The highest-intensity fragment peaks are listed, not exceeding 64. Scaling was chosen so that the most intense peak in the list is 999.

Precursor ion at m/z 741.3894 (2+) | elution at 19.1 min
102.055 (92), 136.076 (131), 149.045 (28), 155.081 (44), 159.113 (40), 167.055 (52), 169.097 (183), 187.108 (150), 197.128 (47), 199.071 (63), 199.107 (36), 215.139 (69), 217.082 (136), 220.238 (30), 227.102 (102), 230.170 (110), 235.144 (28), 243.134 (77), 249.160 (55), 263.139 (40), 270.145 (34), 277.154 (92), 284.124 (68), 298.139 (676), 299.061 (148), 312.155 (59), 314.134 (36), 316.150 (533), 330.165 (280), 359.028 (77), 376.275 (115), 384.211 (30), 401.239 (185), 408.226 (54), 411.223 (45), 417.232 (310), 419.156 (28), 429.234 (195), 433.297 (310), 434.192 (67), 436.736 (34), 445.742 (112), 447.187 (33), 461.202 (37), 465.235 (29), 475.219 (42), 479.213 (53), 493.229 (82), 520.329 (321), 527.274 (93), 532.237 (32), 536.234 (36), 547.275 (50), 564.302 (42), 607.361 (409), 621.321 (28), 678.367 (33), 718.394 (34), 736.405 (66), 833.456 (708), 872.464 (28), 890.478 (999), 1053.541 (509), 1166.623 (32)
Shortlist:
#1 VSEIYGPESSGK(tmt) | confident
Modified residues: a TMT 6/10/11-plex tag on K12 | Formula: C62[13C]4H105N14[15N]O23 | Calculated monoisotopic mass: 1480.7612 Da | Backbone bonds with an ion: 10 of 11 | Protein match: Protein RecA (recA, A0ABX6NL52) | Measured neutral mass: 1480.764 Da
Fragment ions: 102.06 = Imm-E; 136.08 = Imm-Y; 155.08 = GP internal; 159.11 = a2; 169.10 = b2-H2O; 187.11 = b2; 199.07 = SE-H2O internal; 199.11 = PE-CO internal; 215.14 = EI-CO internal; 217.08 = SE internal; 227.10 = PE internal; 230.17 = tag ion; 243.13 = EI internal; 249.16 = IY-CO internal; 277.15 = IY internal; 284.12 = GPE internal; 298.14 = b3-H2O; 312.16 = SEI-H2O internal; 314.13 = PES internal; 316.15 = b3; 330.17 = SEI internal; 376.28 = y1; 401.24 = a4; 408.23 = y6-H2O++; 411.22 = b4-H2O; 417.23 = y6++; 429.23 = b4; 433.30 = y2; 436.74 = y7-H2O++; 445.74 = y7++; 447.19 = YGPE internal; 493.23 = SEIY internal; 520.33 = y3; 527.27 = y8++; 607.36 = y4; 718.39 = y5-H2O; 736.41 = y5; 833.46 = y6; 872.46 = y7-H2O; 890.48 = y7; 1053.54 = y8; 1166.62 = y9

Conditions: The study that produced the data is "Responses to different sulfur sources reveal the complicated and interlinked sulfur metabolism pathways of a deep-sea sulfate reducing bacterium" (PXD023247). In terms of species, the sample is from Oceanidesulfovibrio marinus. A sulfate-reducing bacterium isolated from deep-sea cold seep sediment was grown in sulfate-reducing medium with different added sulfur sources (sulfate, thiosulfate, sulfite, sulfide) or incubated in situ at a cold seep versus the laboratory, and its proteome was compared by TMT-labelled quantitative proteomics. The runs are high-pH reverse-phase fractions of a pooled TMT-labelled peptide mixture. The proteins had been digested by trypsin. Setup: Q Exactive Plus, HCD.